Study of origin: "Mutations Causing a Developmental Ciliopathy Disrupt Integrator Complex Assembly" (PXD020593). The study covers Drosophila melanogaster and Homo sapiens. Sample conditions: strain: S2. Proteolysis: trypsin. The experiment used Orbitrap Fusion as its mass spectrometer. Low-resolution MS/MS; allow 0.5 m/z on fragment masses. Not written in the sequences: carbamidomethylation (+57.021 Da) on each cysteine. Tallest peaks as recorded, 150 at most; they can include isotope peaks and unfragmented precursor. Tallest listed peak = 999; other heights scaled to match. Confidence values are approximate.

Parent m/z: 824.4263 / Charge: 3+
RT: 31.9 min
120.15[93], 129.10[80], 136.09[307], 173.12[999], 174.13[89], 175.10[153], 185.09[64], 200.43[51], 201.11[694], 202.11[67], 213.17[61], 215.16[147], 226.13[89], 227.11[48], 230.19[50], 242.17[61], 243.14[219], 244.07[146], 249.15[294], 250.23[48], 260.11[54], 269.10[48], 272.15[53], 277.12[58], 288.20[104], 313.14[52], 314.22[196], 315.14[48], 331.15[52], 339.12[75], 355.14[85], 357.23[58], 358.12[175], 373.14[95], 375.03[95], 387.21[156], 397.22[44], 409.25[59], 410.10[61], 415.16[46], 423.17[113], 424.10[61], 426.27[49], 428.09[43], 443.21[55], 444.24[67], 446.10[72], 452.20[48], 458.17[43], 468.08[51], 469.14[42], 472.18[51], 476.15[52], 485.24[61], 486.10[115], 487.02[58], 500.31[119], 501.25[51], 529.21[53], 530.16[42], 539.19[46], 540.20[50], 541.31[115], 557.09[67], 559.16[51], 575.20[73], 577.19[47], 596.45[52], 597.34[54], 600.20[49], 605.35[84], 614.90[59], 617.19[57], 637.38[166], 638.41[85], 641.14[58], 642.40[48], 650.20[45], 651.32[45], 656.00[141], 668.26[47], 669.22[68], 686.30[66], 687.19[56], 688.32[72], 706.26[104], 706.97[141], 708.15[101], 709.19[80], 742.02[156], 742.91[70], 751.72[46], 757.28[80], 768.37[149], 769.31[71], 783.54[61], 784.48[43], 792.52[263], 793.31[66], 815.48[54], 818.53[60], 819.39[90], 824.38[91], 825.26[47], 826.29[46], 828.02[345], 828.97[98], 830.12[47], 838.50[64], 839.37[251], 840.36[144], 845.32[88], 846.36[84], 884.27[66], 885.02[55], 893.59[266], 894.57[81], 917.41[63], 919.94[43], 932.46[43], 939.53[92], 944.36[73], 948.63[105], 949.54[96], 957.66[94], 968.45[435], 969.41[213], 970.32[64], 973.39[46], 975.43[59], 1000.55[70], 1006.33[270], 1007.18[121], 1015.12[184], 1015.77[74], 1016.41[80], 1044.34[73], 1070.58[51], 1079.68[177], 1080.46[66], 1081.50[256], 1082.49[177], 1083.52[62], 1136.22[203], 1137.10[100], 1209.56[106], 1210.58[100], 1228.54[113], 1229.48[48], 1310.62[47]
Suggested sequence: TVLEDQMATATTQIEAMHIVLR 0.99
PTMs: none | Formula: C105H179N29O35S2 | Precursor error: +0.4 ppm | Matched intensity: 46% | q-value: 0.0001 | From protein: E3 ubiquitin-protein ligase Bre1 (Bre1, Q9VRP9) | Location: 850-871 | Protein's organism: Drosophila melanogaster | Observed mass: 2470.257 Da | Order taken from the database: T1-V2
Peak labels: 175.10 [y1+] | 288.20 [y2+] | 387.21 [y3+] | 500.31 [y4+] | 637.38 [y5+] | 768.37 [y6+] | 839.37 [y7+] | 968.45 [y8+] | 1081.50 [y9+] | 541.31 [y9++] | 1209.56 [y10+] | 605.35 [y10++] | 1310.62 [y11+] | 656.00 [y11++] | 706.26 [y12++] | 742.02 [y13++] | 792.52 [y14++] | 828.02 [y15++] | 893.59 [y16++] | 957.66 [y17++] | 1015.12 [y18++] | 1079.68 [y19++] | 1136.22 [y20++] | 201.11 [b2+] | 314.22 [b3+] | 443.21 [b4+] | 686.30 [b6+] | 948.63 [y17-H2O++] | 540.20 [b5-H2O+] | 668.26 [b6-H2O+] | 669.22 [b6-NH3+] | 173.12 [a2+] | 501.25 [y4+ 13C] | 638.41 [y5+ 13C] | 769.31 [y6+ 13C] | 840.36 [y7+ 13C] | 969.41 [y8+ 13C] | 1082.49 [y9+ 13C] | 1210.58 [y10+ 13C]